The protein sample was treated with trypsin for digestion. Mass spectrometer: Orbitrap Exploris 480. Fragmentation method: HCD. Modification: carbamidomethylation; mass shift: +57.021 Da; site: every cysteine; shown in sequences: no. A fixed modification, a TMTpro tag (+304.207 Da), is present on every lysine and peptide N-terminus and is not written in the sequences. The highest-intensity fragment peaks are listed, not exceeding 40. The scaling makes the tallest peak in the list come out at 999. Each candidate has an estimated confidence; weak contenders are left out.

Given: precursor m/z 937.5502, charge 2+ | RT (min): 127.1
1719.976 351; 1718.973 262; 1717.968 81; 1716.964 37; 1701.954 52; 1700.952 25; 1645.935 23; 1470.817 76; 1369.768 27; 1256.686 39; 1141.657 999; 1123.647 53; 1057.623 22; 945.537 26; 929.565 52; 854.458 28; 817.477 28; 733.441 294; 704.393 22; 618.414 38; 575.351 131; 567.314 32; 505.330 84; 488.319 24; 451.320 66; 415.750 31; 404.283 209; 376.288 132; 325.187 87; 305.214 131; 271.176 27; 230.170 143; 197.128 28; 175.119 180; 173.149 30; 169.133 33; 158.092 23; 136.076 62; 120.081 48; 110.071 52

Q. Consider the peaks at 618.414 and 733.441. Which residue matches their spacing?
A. Spacing 115.027 -> aspartate (D), residue mass 115.027.

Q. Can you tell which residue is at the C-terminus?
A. Arginine (R).

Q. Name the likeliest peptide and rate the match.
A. VTLDPVQLESSLLR
Match confidence: confident, 99%

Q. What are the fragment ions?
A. 158.092 (y1-NH3), 169.133 (PV-CO internal), 175.119 (y1), 197.128 (PV internal), 271.176 (y2-NH3), 305.214 (whole tag), 325.187 (PVQ internal), 376.288 (a1), 404.283 (b1), 488.319 (y4), 505.330 (b2), 567.314 (PVQLE internal), 575.351 (y5), 618.414 (b3), 704.393 (y6), 733.441 (b4), 817.477 (y7), 929.565 (b6), 945.537 (y8), 1057.623 (b7), 1123.647 (y10-H2O), 1141.657 (y10), 1256.686 (y11), 1369.768 (y12), 1470.817 (y13)

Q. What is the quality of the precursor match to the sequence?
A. The m/z should be 937.5495 in theory, so the error is +0.7 ppm.

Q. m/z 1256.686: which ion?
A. At m/z 1256.686 the ion is y11, which denotes the last 11 residues (DPVQLESSLLR), charge 1+.

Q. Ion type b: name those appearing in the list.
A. b1, b2, b3, b4, b6 and b7.

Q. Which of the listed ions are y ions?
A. y1, y4, y5, y6, y7, y8, y10, y11, y12 and y13.